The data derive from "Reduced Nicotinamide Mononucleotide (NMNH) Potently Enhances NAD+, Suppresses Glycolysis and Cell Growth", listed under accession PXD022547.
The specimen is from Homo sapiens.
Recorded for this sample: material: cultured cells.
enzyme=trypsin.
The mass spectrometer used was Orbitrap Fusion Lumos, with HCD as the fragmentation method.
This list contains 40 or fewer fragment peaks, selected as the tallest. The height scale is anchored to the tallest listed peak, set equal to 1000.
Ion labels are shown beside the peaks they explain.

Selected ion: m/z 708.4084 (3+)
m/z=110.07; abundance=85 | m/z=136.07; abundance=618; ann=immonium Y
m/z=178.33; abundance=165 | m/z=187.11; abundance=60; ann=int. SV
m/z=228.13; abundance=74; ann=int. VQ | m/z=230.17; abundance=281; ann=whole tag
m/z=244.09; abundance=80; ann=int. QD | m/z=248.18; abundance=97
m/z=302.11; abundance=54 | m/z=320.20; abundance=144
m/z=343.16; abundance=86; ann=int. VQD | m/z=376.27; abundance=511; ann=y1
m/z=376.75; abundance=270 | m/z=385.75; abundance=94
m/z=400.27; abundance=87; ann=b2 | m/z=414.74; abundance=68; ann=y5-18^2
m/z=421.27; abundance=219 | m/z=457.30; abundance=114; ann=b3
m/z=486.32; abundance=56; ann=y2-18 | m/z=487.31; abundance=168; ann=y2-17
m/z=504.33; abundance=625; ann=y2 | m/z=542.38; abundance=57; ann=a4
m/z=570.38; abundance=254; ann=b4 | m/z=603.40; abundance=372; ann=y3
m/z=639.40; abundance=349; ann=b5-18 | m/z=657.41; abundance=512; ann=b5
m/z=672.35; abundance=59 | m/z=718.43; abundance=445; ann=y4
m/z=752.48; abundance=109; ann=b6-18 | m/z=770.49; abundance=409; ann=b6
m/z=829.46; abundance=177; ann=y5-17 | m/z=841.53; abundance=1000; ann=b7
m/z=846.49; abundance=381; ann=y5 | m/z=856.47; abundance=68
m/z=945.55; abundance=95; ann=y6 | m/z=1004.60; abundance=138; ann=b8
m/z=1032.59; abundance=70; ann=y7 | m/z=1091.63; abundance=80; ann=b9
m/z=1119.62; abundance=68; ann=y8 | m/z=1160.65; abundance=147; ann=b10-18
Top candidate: [TMT6plex]-VAGISLAYSSVQDVQK[TMT6plex] [confident, 99%]
Modified residues: a TMT 6/10/11-plex tag on the N-terminus and a TMT 6/10/11-plex tag on K16
Formula: C89[13C]8H161N21[15N]2O29
Mass error: -0.3 ppm
Matched intensity: 86%
Backbone bonds with an ion: 14 of 15
Source protein: ADP-ribosylhydrolase ARH3 (ADPRS, Q9NX46)
Taxon: Homo sapiens
Order taken from the database: V1-A2